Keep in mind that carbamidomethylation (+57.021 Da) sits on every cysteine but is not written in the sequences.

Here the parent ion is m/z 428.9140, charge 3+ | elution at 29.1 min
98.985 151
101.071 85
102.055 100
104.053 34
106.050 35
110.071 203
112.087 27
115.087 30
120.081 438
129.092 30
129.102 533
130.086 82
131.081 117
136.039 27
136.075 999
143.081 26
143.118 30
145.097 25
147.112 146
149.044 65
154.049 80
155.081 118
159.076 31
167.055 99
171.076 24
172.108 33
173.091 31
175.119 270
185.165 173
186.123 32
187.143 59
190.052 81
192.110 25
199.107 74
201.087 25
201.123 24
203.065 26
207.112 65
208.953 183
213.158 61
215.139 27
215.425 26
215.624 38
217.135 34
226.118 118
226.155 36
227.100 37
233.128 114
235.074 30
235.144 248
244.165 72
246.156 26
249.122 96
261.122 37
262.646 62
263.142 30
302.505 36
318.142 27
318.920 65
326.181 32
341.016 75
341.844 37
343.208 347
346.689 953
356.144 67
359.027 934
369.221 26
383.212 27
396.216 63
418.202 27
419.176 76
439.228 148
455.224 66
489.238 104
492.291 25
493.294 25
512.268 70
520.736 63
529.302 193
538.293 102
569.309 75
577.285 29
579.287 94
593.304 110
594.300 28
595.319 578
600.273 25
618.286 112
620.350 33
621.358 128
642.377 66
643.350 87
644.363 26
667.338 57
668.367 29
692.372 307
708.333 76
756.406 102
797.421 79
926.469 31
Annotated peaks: 343.208 -> y3, 175.119 -> y1, 529.302 -> b5, 102.055 -> imm. E, 643.350 -> y6, 512.268 -> b5-17, 642.377 -> b6, 207.112 -> y4-17^2+, 215.624 -> y4^2+, 172.108 -> y3^2+, 326.181 -> y3-17, 112.087 -> imm. R-17, 246.156 -> y2
Peptide call: KIASELNVSPAR
Assignment confidence: 0.90
Modifications: none | Formula: C55H97N17O18 | Backbone bonds with an ion: 6 of 11 | Source protein: NADP-dependent oxidoreductase domain-containing protein (100121124, A0A7M7H2X1) | Location: 224-235

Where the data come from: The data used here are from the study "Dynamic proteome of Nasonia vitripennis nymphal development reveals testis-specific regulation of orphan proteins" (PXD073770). organism=Nasonia vitripennis. Proteolysis was carried out with trypsin. Instrument | Q Exactive HF.